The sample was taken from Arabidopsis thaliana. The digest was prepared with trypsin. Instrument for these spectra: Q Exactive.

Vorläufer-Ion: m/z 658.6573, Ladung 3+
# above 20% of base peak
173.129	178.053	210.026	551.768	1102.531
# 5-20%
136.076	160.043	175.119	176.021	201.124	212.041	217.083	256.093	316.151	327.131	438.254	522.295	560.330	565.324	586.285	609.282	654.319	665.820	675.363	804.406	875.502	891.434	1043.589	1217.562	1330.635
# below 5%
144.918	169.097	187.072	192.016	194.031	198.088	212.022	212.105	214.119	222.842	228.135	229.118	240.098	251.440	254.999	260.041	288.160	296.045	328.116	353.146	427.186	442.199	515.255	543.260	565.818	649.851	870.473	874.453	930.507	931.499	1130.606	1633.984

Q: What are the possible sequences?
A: TVQSEVIDPNSEDWKAR
How sure: 99%

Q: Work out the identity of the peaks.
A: 175.12 -> y1, 560.33 -> y4, 675.36 -> y5, 804.41 -> y6, 891.43 -> y7, 1102.53 -> y9, 551.77 -> y9++, 1217.56 -> y10, 609.28 -> y10++, 1330.64 -> y11, 665.82 -> y11++, 201.12 -> b2, 543.26 -> y9-NH3++, 173.13 -> a2, 316.15 -> internal SEV, 327.13 -> internal DPN

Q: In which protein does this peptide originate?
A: DEAD-box ATP-dependent RNA helicase 8 (RH8, Q8RXK6), residues 94 to 110; number of other genes with the same peptide: 2.

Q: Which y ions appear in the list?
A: y1, y4, y5, y6, y7, y9, y10 and y11.

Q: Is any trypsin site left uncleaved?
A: 1; cleavage was missed after K15.

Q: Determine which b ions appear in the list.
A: b2.